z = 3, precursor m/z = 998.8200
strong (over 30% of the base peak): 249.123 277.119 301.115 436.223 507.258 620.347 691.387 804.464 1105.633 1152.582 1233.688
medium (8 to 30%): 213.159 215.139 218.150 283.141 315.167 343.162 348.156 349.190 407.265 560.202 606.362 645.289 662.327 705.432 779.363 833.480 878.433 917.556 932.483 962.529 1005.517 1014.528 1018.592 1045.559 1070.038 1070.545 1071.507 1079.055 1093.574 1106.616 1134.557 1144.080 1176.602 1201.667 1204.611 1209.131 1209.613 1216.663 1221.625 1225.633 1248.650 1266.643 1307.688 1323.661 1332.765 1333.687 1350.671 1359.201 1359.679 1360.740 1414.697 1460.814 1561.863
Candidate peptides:
- FEAN(deam)DLFENTNHTQVQSTLLALASMAK (prob. 0.90)
- FEANDLFENTNHTQVQSTLLALASMAK via the M+1 peak (prob. 0.05)
The extra dalton could be deamidation or an isotope peak.
Modifications: deamidation on N4; Elemental formula: C130H204N34O45S; Error: -2.0 ppm; Matched intensity: 63%; Cleavages seen: 21 of 26; From protein: Calponin-1 (CNN1, P51911)
Fragment assignments for the leading candidate: 215.139 internal-TL, 218.150 y2, 249.123 a2, 277.119 b2, 315.167 internal-VQS, 348.156 b3, 349.190 y3, 436.223 y4, 507.258 y5, 560.202 b5-H2O, 620.347 y6, 691.387 y7, 804.464 y8, 917.556 y9, 1005.517 y19-H2O^2, 1014.528 y19^2, 1018.592 y10, 1070.038 y20-H2O^2, 1070.545 y20-NH3^2, 1079.055 y20^2, 1105.633 y11, 1144.080 y21-NH3^2, 1152.582 y21^2, 1209.131 y22^2, 1216.663 y12-NH3, 1233.688 y12, 1266.643 y23^2, 1332.765 y13, 1350.671 y25-H2O^2, 1359.679 y25^2, 1460.814 y14, 1561.863 y15

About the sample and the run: The origin of the sample is Homo sapiens. Sample details: material: saphenous vein tissue; clinical group: varicose vein; extract: 0.5 M NaCl extract. Fragmentation mode: HCD.